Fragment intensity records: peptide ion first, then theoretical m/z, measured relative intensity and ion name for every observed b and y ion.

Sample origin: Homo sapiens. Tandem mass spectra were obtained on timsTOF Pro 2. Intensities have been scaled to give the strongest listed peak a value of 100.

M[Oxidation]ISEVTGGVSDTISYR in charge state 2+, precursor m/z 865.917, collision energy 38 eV
261.127,"37" (b2)
338.182,"35" (y2)
348.159,"49" (b3)
425.214,"40" (y3)
477.201,"21" (b4)
538.298,"21" (y4)
576.270,"100" (b5)
639.346,"46" (y5)
677.317,"26" (b6)
734.339,"7" (b7)
754.373,"44" (y6)
791.360,"21" (b8)
841.405,"38" (y7)
890.429,"23" (b9)
940.473,"23" (y8)
977.461,"24" (b10)
997.495,"19" (y9)
1054.516,"17" (y10)
1155.564,"20" (y11)
1254.632,"9" (y12)
1383.675,"26" (y13)

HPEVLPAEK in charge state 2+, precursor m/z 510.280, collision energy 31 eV
235.119,"41" (b2)
276.155,"6" (y2)
347.193,"48" (y3)
364.162,"29" (b3)
444.245,"100" (y4)
463.230,"30" (b4)
557.329,"25" (y5)
576.314,"61" (b5)
656.398,"20" (y6)
673.367,"21" (b6)
744.404,"29" (b7)
785.440,"17" (y7)
873.446,"15" (b8)
882.493,"34" (y8)

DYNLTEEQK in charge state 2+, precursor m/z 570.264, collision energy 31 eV
275.171,"29" (y2)
279.098,"30" (b2)
393.140,"31" (b3)
404.214,"27" (y3)
506.225,"6" (b4)
533.257,"32" (y4)
607.272,"14" (b5)
634.304,"100" (y5)
736.315,"15" (b6)
747.388,"30" (y6)
861.431,"54" (y7)
865.357,"13" (b7)

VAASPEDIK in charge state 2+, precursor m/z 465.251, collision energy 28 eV
242.150,"53" (b3)
260.197,"45" (y2)
375.224,"41" (y3)
504.266,"49" (y4)
601.319,"99" (y5)
688.351,"69" (y6)
759.388,"85" (y7)
830.425,"100" (y8)

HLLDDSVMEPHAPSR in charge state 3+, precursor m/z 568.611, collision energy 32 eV
251.150,"51" (b2)
262.151,"26" (y2)
284.154,"44" (y5++)
332.680,"37" (y6++)
359.204,"30" (y3)
364.234,"21" (b3)
390.698,"18" (b7++)
397.201,"31" (y7++)
430.241,"42" (y4)
462.721,"26" (y8++)
479.261,"22" (b4)
520.740,"25" (b9++)
555.772,"33" (y10++)
567.300,"42" (y5)
569.266,"24" (b10++)
594.288,"54" (b5)
664.353,"100" (y6)
670.799,"5" (y12++)
673.314,"24" (b12++)
681.320,"16" (b6)
727.341,"21" (y13++)
780.389,"19" (b7)
793.395,"16" (y7)
911.429,"11" (b8)
924.436,"13" (y8)
1040.472,"5" (b9)
1110.536,"5" (y10)
1225.563,"15" (y11)

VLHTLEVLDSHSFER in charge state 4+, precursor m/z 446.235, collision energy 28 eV
338.164,"51" (y5++)
381.680,"100" (y6++)
451.230,"75" (y3)
538.262,"39" (y4)
693.393,"53" (b6)
762.353,"63" (y6)

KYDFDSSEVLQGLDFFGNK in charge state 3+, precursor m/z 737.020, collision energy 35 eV
292.166,"34" (b2)
318.177,"84" (y3)
407.193,"74" (b3)
465.246,"16" (y4)
486.701,"100" (b8++)
513.256,"32" (y9++)
536.235,"66" (b9++)
554.261,"16" (b4)
569.798,"38" (y10++)
592.777,"69" (b10++)
612.314,"15" (y5)
656.806,"31" (b11++)
669.288,"60" (b5)
685.317,"62" (b12++)
727.341,"71" (y6)
756.320,"59" (b6)
840.425,"16" (y7)
843.352,"60" (b7)
897.446,"74" (y8)
972.395,"75" (b8)
1025.505,"72" (y9)
1071.463,"35" (b9)
1138.589,"16" (y10)
1184.547,"40" (b10)

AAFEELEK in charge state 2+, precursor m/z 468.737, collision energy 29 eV
276.155,"39" (y2)
290.150,"46" (b3)
389.239,"89" (y3)
518.282,"82" (y4)
647.325,"100" (y5)
794.393,"68" (y6)
865.430,"81" (y7)

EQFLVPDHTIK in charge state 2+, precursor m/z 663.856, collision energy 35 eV
258.108,"43" (b2)
260.197,"23" (y2)
361.245,"15" (y3)
405.177,"55" (b3)
498.303,"53" (y4)
518.261,"23" (b4)
613.330,"19" (y5)
617.329,"18" (b5)
710.383,"100" (y6)
809.452,"22" (y7)
922.536,"24" (y8)
1069.604,"19" (y9)

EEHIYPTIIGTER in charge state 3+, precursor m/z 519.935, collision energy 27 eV
259.092,"7" (b2)
288.161,"42" (y5++)
304.162,"19" (y2)
336.653,"34" (b5++)
396.151,"38" (b3)
405.209,"28" (y3)
435.703,"44" (b7++)
443.753,"34" (y8++)
462.231,"61" (y4)
509.235,"25" (b4)
575.315,"100" (y5)
577.298,"20" (b10++)
650.356,"14" (y11++)
672.299,"70" (b5)
688.399,"21" (y6)
769.352,"14" (b6)
789.446,"27" (y7)
870.399,"18" (b7)
983.483,"13" (b8)

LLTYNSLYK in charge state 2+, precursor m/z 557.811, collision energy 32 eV
227.175,"29" (b2)
310.176,"59" (y2)
328.223,"33" (b3)
423.260,"35" (y3)
510.292,"35" (y4)
605.329,"17" (b5)
624.335,"70" (y5)
692.361,"29" (b6)
787.398,"61" (y6)
888.446,"100" (y7)
1001.530,"68" (y8)

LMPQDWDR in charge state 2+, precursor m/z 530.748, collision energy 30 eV
245.132,"16" (b2)
470.243,"13" (b4)
476.225,"46" (y3)
591.252,"31" (y4)
719.311,"37" (y5)
771.349,"8" (b6)
816.363,"100" (y6)
947.404,"3" (y7)

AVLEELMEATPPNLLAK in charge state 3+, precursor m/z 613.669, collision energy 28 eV
218.150,"43" (y2)
376.737,"87" (y7++)
413.239,"100" (b4)
542.282,"41" (b5)
655.366,"36" (b6)
655.414,"16" (y6)
752.466,"29" (y7)
786.407,"19" (b7)
853.514,"57" (y8)
915.449,"34" (b8)
1053.594,"14" (y10)

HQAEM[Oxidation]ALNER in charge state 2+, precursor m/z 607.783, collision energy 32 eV
266.125,"100" (b2)
531.289,"37" (y4)
602.326,"37" (y5)
613.240,"41" (b5)
878.404,"37" (y7)
911.404,"89" (b8)
949.441,"85" (y8)